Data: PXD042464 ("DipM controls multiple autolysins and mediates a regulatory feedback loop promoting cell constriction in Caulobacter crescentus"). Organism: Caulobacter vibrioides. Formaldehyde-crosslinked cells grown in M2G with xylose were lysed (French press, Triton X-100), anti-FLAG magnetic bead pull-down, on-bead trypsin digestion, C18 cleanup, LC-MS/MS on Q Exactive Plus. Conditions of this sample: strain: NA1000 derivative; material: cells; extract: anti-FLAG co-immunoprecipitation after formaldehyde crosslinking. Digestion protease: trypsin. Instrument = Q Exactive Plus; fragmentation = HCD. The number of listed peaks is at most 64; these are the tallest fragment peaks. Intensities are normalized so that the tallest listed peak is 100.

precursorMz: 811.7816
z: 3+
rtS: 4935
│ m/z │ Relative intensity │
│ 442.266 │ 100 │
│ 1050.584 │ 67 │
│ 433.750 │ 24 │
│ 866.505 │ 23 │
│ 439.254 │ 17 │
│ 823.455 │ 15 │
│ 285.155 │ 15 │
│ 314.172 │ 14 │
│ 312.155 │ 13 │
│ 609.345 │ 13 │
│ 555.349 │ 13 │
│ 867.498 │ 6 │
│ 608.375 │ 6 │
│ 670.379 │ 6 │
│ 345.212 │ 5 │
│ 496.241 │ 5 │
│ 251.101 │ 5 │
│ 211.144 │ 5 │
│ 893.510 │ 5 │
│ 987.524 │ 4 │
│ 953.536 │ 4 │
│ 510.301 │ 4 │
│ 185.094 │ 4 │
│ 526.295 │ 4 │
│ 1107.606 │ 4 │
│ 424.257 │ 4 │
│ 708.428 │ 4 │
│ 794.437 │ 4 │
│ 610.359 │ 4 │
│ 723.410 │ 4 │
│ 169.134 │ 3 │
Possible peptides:
* GVQPLLDAVVDYLPSPVDIPPTK: 99%
PTMs: none | Molecular formula: C113H181N25O34 | Error: +1.1 ppm | Explained intensity: 84% | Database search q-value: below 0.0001 | From protein: Elongation factor G (fusA, B8H414) | Protein positions: 267-289 | Protein's organism: Caulobacter vibrioides | Precursor neutral mass: 2432.323 Da | Stretches of unproven order: G1-Q3, P4-L6, V10-D11, Y12-L13, P16-V17, P21-K23
Annotation: 185.09: int. PS, 211.14: int. PL, 285.16: b3, 312.16: int. PVD, 314.17: int. VVD, 345.21: y3, 424.26: y4-H2O, 433.75: y8++, 439.25: int. PLLD, 442.27: y4, 496.24: int. PSPVD, 555.35: y5, 608.38: b6, 670.38: y6, 723.41: b7, 794.44: b8, 866.51: y8, 893.51: b9, 953.54: y9, 1050.58: y10, 1107.61: b11